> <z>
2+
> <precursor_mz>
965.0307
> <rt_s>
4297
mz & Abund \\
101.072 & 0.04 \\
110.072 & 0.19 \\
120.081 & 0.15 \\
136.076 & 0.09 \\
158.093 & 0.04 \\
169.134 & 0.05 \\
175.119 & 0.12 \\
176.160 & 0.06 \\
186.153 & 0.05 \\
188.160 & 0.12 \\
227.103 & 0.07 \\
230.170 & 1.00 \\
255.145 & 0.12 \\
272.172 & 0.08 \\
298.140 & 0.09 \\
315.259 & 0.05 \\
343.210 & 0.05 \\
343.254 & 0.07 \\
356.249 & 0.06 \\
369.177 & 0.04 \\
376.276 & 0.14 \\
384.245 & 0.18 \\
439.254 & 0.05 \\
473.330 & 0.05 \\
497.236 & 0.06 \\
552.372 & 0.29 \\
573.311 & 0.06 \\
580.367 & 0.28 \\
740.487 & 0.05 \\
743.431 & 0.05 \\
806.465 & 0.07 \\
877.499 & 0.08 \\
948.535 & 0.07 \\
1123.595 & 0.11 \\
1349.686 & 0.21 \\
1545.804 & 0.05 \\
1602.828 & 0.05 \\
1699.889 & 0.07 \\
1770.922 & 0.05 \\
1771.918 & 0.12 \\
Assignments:
101.072: Imm-Q
120.081: Imm-F
136.076: Imm-Y
158.093: y1-17
175.119: y1
230.170: intact tag
255.145: y2-17
272.172: y2
298.140: internal PEA
343.210: y3
356.249: a2
369.177: internal PEAA
384.245: b2
497.236: internal PEAAQ
552.372: a4
580.367: b4
806.465: b6
877.499: b7
948.535: b8
1123.595: y10
1349.686: y12
1545.804: y14
1602.828: y15
Peptide call: [TMT6plex]-PGPVPEAAQSFLYAPR
Estimated confidence: almost certain, 99%
PTMs: a TMT 6/10/11-plex tag on the N-terminus
Molecular formula: C87[13C]4H138N21[15N]O24
Precursor mass error: +5.7 ppm
Share of listed intensity explained: 72%
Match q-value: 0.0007
Precursor neutral mass: 1928.047 Da

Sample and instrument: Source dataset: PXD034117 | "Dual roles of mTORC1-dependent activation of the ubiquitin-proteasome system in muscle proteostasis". The sample derives from Mus musculus. Sample conditions: material: skeletal muscle. Peptides were generated by digestion with trypsin. Analysis was carried out on Q Exactive HF.